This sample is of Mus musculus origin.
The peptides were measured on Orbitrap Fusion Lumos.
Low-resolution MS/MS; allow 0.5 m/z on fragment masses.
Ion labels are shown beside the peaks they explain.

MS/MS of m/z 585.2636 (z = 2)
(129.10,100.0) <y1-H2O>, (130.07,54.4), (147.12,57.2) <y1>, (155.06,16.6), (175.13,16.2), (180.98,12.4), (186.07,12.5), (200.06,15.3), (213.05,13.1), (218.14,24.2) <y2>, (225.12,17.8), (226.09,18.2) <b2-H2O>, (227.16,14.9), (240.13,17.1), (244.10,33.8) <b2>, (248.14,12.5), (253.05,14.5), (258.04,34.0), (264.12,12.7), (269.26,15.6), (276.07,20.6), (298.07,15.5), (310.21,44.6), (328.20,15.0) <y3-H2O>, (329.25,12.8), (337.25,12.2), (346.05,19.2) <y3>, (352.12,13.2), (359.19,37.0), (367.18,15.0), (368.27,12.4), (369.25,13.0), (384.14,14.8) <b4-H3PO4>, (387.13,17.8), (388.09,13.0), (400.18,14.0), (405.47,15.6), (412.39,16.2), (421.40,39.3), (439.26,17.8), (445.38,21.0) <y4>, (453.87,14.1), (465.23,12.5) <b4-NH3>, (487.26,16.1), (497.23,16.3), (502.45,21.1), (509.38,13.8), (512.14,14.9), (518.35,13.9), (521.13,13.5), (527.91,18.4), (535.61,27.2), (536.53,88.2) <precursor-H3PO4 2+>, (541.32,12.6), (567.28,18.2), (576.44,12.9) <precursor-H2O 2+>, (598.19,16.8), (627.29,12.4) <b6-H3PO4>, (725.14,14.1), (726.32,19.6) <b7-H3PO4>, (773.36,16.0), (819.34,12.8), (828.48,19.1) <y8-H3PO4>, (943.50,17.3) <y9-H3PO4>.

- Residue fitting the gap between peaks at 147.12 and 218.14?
  Peak-to-peak difference 71.02; matches alanine (A), residue mass 71.04.

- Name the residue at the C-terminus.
  The residue is lysine (K).

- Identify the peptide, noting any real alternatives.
  KDS[Phospho]AQDVQAK
Est. probability: 99%

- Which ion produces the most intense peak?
  m/z 129.10 is labelled y1-H2O, which refers to the last residue (K), charge 1+ after loss of water.

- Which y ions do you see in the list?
  y1, y2, y3 and y4.